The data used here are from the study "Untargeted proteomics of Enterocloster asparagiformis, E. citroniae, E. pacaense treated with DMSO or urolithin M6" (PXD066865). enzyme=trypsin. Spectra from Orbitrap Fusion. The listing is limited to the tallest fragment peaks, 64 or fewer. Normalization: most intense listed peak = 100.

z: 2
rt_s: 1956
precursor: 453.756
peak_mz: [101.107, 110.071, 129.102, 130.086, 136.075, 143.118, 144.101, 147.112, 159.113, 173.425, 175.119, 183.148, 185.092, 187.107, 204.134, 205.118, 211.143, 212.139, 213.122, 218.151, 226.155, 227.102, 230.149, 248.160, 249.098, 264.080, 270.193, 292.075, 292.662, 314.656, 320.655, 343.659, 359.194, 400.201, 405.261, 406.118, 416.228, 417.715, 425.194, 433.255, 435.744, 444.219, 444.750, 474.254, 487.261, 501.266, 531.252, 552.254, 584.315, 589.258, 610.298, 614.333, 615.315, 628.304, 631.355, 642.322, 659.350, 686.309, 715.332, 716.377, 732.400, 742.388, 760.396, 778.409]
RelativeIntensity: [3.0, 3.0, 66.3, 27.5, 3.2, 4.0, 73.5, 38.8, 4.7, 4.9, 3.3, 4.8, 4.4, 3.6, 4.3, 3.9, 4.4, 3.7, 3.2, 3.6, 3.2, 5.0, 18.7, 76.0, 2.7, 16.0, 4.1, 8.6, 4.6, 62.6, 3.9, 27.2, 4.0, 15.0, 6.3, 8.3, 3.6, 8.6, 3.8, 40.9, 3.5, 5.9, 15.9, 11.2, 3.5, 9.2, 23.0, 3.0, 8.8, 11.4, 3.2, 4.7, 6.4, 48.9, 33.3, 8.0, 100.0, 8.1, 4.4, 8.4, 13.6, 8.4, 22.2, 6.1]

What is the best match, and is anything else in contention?
RLYPETK (prob. 95%)

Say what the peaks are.
* 101.107 = K immonium
* 129.102 = y1-H2O
* 130.086 = y1-NH3
* 136.075 = Y immonium
* 147.112 = y1
* 227.102 = PE internal
* 230.149 = y2-H2O
* 248.160 = y2
* 270.193 = b2
* 359.194 = y3-H2O
* 405.261 = a3
* 416.228 = b3-NH3
* 433.255 = b3
* 444.750 = prec-H2O²⁺
* 474.254 = y4
* 631.355 = a5
* 642.322 = b5-NH3
* 659.350 = b5
* 732.400 = a6
* 742.388 = b6-H2O
* 760.396 = b6

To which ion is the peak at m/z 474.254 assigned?
What appears at m/z 474.254 is y4, namely the last 4 residues (PETK), charge 1+.

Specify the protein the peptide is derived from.
Threonine--tRNA ligase (thrS, A0AA41FJ09, Enterocloster citroniae), residues 34 to 40; number of other genes with the same peptide: 2.

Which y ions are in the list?
y1, y2 and y4.

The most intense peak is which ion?
That peak, m/z 659.350, is b5: the first 5 residues (RLYPE), charge 1+.